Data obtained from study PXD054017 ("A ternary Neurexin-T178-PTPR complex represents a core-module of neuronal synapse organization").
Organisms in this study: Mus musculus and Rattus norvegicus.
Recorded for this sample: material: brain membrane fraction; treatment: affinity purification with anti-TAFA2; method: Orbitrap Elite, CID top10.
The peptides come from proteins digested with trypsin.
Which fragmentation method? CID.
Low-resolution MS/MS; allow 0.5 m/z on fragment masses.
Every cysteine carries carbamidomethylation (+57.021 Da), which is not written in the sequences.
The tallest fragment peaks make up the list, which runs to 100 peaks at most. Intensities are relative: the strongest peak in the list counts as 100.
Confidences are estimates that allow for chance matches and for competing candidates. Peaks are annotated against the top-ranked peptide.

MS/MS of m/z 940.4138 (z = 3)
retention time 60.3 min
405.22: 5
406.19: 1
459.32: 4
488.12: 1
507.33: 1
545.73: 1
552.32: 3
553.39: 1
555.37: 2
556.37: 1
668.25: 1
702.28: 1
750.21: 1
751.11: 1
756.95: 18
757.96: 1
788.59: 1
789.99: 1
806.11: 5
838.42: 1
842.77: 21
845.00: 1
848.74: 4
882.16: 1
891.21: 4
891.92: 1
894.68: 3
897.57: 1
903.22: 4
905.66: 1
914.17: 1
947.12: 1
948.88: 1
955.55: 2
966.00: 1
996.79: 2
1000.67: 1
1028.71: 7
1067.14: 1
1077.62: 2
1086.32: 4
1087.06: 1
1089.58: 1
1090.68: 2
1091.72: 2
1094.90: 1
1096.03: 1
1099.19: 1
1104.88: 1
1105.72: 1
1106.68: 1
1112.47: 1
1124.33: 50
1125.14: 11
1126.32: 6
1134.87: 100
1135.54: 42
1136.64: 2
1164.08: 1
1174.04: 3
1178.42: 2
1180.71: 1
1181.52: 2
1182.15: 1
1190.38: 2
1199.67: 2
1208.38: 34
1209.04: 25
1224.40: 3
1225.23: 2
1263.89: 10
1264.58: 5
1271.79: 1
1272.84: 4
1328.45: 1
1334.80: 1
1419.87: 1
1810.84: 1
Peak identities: 405.22 [b3] | 406.19 [b3+i] | 459.32 [y4] | 552.32 [b4] | 553.39 [b4+i] | 756.95 [y19³⁺] | 842.77 [y21-H2O³⁺ or y21-NH3³⁺] | 848.74 [y21³⁺] | 891.21 [y15²⁺] | 1028.71 [y17²⁺] | 1086.32 [y18²⁺] | 1090.68 [y9] | 1134.87 [y19²⁺] | 1208.38 [y20²⁺] | 1224.40 [b10-NH3] | 1225.23 [b10-NH3+i] | 1263.89 [y21-NH3²⁺]
Putative peptide: IYQFPDCDSDEDEDFKLQDQALK (prob. 99%)
Precursor error: -3.0 ppm | Matched intensity: 50% | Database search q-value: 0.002 | Precursor neutral mass: 2818.220 Da